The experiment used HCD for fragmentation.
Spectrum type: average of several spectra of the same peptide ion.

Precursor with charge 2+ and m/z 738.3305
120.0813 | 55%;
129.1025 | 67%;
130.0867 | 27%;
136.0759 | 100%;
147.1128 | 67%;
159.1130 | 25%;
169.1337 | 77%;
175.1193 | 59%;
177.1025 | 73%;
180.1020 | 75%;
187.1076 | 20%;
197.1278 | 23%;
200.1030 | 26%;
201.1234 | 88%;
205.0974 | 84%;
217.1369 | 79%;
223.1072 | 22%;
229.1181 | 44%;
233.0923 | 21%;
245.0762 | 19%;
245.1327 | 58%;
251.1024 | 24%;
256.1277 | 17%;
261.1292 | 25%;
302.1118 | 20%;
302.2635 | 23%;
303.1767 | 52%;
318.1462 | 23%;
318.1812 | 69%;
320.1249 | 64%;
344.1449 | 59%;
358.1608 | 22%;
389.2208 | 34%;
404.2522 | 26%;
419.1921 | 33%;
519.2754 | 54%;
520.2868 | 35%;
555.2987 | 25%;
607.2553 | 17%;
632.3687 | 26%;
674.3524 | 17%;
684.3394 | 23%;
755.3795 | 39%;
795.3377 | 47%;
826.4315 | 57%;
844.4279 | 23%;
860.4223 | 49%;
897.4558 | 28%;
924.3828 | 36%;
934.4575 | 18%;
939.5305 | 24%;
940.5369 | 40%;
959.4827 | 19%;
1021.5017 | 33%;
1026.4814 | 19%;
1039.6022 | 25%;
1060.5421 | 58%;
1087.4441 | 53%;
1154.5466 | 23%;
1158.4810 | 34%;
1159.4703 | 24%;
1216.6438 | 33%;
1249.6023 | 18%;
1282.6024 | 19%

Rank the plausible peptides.
GFLAYESTDETDK
Estimated probability: 99%

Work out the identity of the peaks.
imm Y = 136.0759, b2 = 205.0974, a2 = 177.1025, b3 = 318.1812, y1-H2O = 129.1025, y1 = 147.1128, imm F = 120.0813, y9 = 1087.4441, y7 = 795.3377, y8 = 924.3828, b4 = 389.2208, y10 = 1158.4810, y1-NH3 = 130.0867, y10 isotope = 1159.4703, y5 = 607.2553